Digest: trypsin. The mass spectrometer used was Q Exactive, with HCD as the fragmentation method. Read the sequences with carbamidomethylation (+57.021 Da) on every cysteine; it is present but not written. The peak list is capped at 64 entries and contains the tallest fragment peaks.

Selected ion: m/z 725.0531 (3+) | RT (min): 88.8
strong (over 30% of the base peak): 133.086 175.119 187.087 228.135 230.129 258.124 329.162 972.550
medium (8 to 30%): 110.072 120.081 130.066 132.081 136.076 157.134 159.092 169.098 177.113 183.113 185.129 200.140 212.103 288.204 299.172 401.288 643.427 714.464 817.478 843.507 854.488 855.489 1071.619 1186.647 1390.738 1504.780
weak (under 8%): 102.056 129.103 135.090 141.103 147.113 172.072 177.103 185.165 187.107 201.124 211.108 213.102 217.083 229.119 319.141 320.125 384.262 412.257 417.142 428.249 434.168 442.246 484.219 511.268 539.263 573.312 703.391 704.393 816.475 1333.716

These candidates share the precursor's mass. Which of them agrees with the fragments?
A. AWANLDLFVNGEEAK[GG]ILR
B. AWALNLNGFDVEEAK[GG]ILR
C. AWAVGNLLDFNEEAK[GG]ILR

The answer is B. Ion matches (b and y): 9 for A, 15 for B and 9 for C.

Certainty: 99%
Fragment matches:
102.056,E immonium
120.081,F immonium
157.134,AL-CO internal
159.092,W immonium
172.072,NG internal
175.119,y_1
185.129,AL internal
200.140,LN-CO internal
201.124,VE-CO internal
211.108,VE-H2O internal
228.135,LN internal
229.119,VE internal
230.129,a_2
258.124,b_2
288.204,y_2
299.172,ALN internal
319.141,NGF internal
320.125,GFD internal
329.162,b_3
384.262,y_3-NH3
401.288,y_3
412.257,ALNL internal
434.168,NGFD internal
442.246,b_4
539.263,b_5-NH3
643.427,y_4
714.464,y_5
843.507,y_6
972.550,y_7
1071.619,y_8
1186.647,y_9
1333.716,y_10
1390.738,y_11
1504.780,y_12
Probably mixed in: AHPQGLVLVTDAIPALGLGNGR, charge 3, m/z 723.75; its peaks: y_6 573.312, b_7 703.391, b_8 816.475, y_9 854.488